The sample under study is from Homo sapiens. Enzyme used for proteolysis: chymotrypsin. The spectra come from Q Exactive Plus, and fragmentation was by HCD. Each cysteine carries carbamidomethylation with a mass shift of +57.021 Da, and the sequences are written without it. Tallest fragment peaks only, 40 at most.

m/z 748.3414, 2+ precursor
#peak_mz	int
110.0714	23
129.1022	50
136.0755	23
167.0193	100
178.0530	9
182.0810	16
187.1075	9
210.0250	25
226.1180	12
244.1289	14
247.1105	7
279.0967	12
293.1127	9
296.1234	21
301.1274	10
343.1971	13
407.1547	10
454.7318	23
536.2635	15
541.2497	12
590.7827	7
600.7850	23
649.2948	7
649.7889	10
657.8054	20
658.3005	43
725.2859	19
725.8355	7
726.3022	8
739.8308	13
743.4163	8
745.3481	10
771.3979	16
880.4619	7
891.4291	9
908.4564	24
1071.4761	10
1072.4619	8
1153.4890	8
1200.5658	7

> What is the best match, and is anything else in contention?
KDVTNNVHYENY
Estimated confidence: 99%

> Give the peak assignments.
m/z 908.4564: b(8)
m/z 136.0755: immonium Y
m/z 454.7318: b(8)++
m/z 600.7850: b(10)++
m/z 110.0714: immonium H
m/z 296.1234: y(2)
m/z 657.8054: b(11)++
m/z 725.2859: y(5)
m/z 771.3979: b(7)
m/z 182.0810: y(1)
m/z 536.2635: b(9)++
m/z 244.1289: b(2)
m/z 739.8308: parent-NH3++
m/z 343.1971: b(3)
m/z 226.1180: b(2)-H2O
m/z 279.0967: y(2)-NH3
m/z 407.1547: y(3)-H2O
m/z 301.1274: internal HY
m/z 891.4291: b(8)-NH3
m/z 293.1127: internal YE
m/z 1153.4890: y(9)
m/z 1200.5658: b(10)
m/z 880.4619: a(8)
m/z 649.2948: b(11)-NH3++

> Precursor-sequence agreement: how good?
The mass error is -3.8 ppm, as the calculated m/z is 748.3442.

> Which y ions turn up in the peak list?
y1, y2, y5 and y9.

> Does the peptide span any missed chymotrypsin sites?
Uncut after Y9; total 1.

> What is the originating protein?
Septin-7 (SEPTIN7, Q16181), residues 298 to 309.